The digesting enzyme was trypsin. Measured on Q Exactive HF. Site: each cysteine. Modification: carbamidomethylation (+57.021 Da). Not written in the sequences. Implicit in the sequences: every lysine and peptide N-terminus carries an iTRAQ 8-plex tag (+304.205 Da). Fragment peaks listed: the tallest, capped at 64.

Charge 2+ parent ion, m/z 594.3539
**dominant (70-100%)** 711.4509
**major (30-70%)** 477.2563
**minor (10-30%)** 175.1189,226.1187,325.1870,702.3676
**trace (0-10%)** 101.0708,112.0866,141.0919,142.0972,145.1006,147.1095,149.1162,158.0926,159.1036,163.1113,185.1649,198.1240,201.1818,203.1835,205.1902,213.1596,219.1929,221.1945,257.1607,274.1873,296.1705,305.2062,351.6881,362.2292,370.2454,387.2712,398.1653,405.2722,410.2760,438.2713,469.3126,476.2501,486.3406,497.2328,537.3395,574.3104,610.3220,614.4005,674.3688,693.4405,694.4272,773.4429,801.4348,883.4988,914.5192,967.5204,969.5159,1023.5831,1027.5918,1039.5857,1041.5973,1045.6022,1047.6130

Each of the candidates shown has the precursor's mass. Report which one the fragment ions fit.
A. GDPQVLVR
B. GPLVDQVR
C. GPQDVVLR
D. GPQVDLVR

A
Ion matches (b and y): 12 for A, 4 for B, 6 for C and 6 for D.

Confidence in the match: confident
Explained peaks:
m/z 711.45: y6
m/z 477.26: b2
m/z 175.12: y1
m/z 226.12: internal-PQ
m/z 325.19: internal-PQV
m/z 702.37: b4
m/z 362.23: b1
m/z 438.27: internal-PQVL
m/z 801.43: b5
m/z 694.43: y6-NH3
m/z 257.16: y2-NH3
m/z 486.34: y4
m/z 387.27: y3
m/z 537.34: internal-PQVLV
m/z 158.09: y1-NH3
m/z 914.52: b6
m/z 274.19: y2
m/z 185.16: internal-VL-CO
m/z 213.16: internal-VL
m/z 370.25: y3-NH3
m/z 773.44: a5
m/z 112.09: imm R-NH3
m/z 198.12: internal-PQ-CO
m/z 101.07: imm Q
m/z 574.31: b3
m/z 614.40: y5
m/z 469.31: y4-NH3